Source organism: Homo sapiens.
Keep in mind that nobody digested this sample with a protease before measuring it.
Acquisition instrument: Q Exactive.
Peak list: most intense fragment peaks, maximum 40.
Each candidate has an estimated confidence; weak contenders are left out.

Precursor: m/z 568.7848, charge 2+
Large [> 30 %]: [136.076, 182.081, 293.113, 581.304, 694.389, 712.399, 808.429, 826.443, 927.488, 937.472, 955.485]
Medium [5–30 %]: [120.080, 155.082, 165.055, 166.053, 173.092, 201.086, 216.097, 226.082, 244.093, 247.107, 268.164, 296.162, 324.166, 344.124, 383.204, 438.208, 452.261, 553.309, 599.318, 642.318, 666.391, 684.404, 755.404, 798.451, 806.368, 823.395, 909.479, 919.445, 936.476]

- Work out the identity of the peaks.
  - 826.443: b7
- 955.485: b8
- 808.429: b7-18
- 581.304: b5-18
- 937.472: b8-18
- 182.081: y1
- 694.389: b6-18
- 136.076: Y immonium
- 293.113: y2-18
- 927.488: a8
- 712.399: b6
- 684.404: a6
- 823.395: y6
- 452.261: b4-18
- 919.445: y7-17
- 936.476: y7
- 798.451: a7
- 806.368: y6-17
- 599.318: b5
- 173.092: a2
- 244.093: NE internal
- 226.082: NE-18 internal
- 201.086: b2
- 216.097: NE-28 internal
- 296.162: b3-18

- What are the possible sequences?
  EAIRELNEY
Match confidence: near certain, 99%